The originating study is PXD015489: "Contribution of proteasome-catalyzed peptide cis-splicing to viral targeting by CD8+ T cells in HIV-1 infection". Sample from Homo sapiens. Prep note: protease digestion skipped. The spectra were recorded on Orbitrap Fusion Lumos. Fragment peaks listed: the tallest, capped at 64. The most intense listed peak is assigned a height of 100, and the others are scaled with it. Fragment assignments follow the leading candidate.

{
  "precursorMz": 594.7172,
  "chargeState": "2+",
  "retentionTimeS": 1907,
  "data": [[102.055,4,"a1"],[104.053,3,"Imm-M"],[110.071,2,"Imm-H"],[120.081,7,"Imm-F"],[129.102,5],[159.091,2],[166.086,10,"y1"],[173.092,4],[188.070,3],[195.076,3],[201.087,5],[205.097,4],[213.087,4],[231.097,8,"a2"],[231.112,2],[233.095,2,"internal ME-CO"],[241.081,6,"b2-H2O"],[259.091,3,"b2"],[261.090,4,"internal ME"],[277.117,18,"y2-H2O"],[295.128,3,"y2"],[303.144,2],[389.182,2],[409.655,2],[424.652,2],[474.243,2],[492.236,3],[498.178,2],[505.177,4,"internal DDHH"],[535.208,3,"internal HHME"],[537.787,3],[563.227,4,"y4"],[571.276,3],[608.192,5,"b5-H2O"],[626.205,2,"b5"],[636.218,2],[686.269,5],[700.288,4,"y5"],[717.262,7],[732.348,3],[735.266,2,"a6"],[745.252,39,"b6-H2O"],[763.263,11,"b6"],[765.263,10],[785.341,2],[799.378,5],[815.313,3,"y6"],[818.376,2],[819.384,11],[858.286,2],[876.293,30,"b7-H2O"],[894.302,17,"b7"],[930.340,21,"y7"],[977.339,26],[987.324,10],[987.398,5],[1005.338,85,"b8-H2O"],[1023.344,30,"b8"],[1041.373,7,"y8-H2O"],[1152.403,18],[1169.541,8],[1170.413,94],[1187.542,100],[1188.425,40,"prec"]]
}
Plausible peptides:
1. EEDDHHMEF: near certain, 99%
Elemental formula: C49H65N13O20S; Intensity explained: 51%; Cleavages seen: 7 of 8; Precursor neutral mass: 1187.420 Da